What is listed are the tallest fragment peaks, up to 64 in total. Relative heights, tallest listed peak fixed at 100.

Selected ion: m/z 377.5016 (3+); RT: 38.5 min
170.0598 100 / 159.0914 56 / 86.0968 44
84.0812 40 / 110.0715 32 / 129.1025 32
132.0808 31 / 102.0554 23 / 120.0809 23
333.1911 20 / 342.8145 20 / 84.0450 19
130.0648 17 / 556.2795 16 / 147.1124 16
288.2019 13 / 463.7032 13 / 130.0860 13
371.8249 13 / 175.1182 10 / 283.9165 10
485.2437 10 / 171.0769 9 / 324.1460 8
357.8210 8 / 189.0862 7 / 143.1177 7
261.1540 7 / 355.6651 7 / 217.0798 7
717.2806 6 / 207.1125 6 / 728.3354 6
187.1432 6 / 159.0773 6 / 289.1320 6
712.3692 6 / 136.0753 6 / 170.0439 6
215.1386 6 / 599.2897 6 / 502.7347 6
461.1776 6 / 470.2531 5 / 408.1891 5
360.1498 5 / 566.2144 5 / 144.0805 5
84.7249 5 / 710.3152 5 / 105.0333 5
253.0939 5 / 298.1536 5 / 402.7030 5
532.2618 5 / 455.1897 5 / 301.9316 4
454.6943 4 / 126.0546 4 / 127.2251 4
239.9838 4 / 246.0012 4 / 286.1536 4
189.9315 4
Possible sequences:
1. WESEEHWK | 0.99
Modifications: none
Formula: C52H67N13O16
Monoisotopic mass: 1129.4829 Da
Error: +0.1 ppm
Cleavages seen: 6 of 7
Species: Bacillus atrophaeus
Precursor neutral mass: 1129.483 Da
Order taken from the database: W1-E2
Marked peaks: {"y1 +K": 147.1124, "y2 +W": 333.1911, "y3 +H": 470.2531, "y4 +E": 599.2897, "y5 +E": 728.3354, "y6^2 +S": 408.1891, "y1-H2O": 129.1025, "y1-NH3": 130.0860, "y5-H2O": 710.3152, "y5-H2O^2": 355.6651, "y7-H2O^2": 463.7032, "p-NH3^3": 371.8249, "immonium E-H2O": 84.0450, "immonium K-NH3": 84.0812, "immonium E": 102.0554, "immonium H": 110.0715, "immonium W": 159.0914}

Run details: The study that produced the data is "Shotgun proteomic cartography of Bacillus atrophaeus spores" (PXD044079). The sample originates from Bacillus atrophaeus ATCC 9372. The sample: strain: ATCC 9372; material: spores; extract: SDS-PAGE single band, trypsin digest. Digestion protease: trypsin. Acquired on Q Exactive HF.